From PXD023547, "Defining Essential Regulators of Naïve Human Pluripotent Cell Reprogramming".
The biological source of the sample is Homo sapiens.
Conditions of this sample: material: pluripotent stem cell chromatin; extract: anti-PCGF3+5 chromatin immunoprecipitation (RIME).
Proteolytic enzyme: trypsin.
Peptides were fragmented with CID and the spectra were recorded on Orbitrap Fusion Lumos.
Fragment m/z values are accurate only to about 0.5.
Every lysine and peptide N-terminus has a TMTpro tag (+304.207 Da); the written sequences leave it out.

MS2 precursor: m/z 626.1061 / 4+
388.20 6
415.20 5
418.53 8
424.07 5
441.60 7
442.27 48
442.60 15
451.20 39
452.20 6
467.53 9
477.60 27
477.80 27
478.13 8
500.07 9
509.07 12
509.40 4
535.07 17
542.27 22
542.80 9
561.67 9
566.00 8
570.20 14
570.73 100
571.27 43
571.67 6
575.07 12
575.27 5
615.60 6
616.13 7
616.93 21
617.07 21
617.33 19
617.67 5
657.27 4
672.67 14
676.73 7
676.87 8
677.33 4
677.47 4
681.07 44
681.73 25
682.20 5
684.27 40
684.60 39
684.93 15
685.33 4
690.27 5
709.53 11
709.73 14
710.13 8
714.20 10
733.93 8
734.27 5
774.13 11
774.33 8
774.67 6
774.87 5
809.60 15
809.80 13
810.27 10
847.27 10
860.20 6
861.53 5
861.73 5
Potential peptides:
1. DDPSQSTNVLGEAKK	near certain, 99%
Chemical formula: C89[13C]21H184N22[15N]6O36
Calculated mass: 2500.3955 Da
Share of listed intensity explained: 21%
Cleavages seen: 8 of 14
Neutral mass: 2500.395 Da
Residues the ladder does not order: D1-Q5, S6-T7, V9-L10
Ions assigned: 442.27 -> y2^2 | 681.07 -> b10^2 | 451.20 -> y1 | 809.80 -> b13^2 | 847.27 -> b5 | 774.33 -> b12^2 | 733.93 -> y8^2 | 710.13 -> b11^2 | 676.87 -> y7^2 | 452.20 -> y1 iso1